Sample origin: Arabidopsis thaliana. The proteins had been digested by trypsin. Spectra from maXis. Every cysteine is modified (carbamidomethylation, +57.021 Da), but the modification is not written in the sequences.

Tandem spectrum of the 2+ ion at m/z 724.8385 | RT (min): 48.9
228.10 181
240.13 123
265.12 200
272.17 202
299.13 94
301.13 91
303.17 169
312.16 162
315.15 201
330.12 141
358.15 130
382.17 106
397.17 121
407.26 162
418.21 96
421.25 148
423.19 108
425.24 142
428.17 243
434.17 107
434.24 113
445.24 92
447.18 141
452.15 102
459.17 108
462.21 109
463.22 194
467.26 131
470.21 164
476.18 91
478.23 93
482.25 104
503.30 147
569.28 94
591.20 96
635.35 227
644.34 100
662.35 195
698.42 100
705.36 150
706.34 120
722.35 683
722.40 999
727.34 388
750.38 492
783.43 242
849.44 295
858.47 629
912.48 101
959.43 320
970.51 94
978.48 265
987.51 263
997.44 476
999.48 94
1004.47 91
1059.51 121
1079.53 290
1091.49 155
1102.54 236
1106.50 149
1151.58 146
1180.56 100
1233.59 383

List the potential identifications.
NTMDEPVDLWTK (almost certain)

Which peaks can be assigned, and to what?
434.24: y3
591.20: b5
644.34: y5-H2O
662.35: y5
858.47: y7
987.51: y8
1102.54: y9
1233.59: y10

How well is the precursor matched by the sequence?
Computed m/z 724.8399, giving -2.0 ppm error.

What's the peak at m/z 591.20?
m/z 591.20, ion b5, the first 5 residues (NTMDE), charge 1+.